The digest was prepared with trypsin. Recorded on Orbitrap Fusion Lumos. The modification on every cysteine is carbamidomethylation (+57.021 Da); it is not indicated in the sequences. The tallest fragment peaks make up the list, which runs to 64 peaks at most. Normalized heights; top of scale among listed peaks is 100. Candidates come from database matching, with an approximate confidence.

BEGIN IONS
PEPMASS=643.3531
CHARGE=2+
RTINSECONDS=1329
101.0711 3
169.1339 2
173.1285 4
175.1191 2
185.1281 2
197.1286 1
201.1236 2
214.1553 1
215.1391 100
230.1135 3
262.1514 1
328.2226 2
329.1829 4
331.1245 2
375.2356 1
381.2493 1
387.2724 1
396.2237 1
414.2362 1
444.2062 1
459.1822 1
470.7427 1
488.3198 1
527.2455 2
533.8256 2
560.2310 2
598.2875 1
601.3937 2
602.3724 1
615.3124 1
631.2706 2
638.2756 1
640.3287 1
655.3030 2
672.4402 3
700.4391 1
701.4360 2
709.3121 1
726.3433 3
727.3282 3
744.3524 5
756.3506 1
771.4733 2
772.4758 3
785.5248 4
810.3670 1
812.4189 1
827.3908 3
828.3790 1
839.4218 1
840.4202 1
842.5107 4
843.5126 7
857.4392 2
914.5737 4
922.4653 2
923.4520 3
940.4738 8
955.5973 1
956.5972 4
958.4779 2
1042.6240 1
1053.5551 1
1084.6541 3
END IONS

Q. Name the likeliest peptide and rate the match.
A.
#1 LATQSNEITIPV | 0.99

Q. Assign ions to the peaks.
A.
- 101.0711: immonium Q
- 185.1281: b2
- 197.1286: y2-H2O
- 215.1391: y2
- 230.1135: internal TQ
- 328.2226: y3
- 331.1245: internal SNE
- 396.2237: b4-H2O
- 414.2362: b4
- 444.2062: internal SNEI
- 459.1822: internal QSNE
- 598.2875: b6-NH3
- 615.3124: b6
- 726.3433: b7-H2O
- 727.3282: b7-NH3
- 744.3524: b7
- 839.4218: b8-H2O
- 840.4202: b8-NH3
- 857.4392: b8
- 940.4738: b9-H2O
- 958.4779: b9
- 1053.5551: b10-H2O

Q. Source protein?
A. Heat shock protein beta-1 (HSPB1, P04792), residues 172 to 183.

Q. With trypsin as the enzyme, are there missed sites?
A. The peptide contains none.

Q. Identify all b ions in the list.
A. b2, b4, b6, b7, b8 and b9.